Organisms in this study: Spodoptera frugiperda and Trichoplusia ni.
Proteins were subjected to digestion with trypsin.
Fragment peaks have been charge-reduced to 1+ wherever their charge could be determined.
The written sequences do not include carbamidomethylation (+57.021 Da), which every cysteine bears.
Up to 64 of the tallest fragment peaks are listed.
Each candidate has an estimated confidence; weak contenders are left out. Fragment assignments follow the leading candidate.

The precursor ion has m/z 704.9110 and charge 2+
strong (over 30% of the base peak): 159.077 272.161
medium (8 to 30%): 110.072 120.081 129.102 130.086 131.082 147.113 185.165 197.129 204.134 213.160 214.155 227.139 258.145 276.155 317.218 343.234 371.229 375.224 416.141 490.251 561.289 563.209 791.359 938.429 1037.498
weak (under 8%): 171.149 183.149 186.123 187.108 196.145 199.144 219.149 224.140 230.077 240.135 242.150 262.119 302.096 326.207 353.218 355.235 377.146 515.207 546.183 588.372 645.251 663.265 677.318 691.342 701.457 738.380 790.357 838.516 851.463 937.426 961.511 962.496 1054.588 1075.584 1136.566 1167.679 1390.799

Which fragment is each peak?
147.113 (y1 +K), 204.134 (y2 +G), 317.218 (y3 +L), 588.372 (y6 +TGI), 701.457 (y7 +L), 838.516 (y8 +H), 1054.588 (y10 +SE), 1167.679 (y11 +L), 242.150 (b2 +QL), 355.235 (b3 +L), 129.102 (y1-H2O), 130.086 (y1-NH3), 186.123 (y2-H2O), 187.108 (y2-NH3), 224.140 (b2-H2O), 691.342 (b6-NH3), 961.511 (b9-H2O), 962.496 (b9-NH3), 1075.584 (b10-NH3), 214.155 (a2), 272.161 (internal LTG), 110.072 (immonium H)

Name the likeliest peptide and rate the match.
QLLSEHLTGILGK
Reliability: secure
Alternative assignments: nothing close

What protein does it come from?
Cullin-4A (LOC118273587, A0A9R0DXA0, Spodoptera frugiperda), residues 327 to 339.

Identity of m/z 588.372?
mz=588.372; ion=y6; description=the last 6 residues (TGILGK), charge 1+

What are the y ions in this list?
y1, y2, y3, y6, y7, y8, y10 and y11.

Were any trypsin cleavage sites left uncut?
None.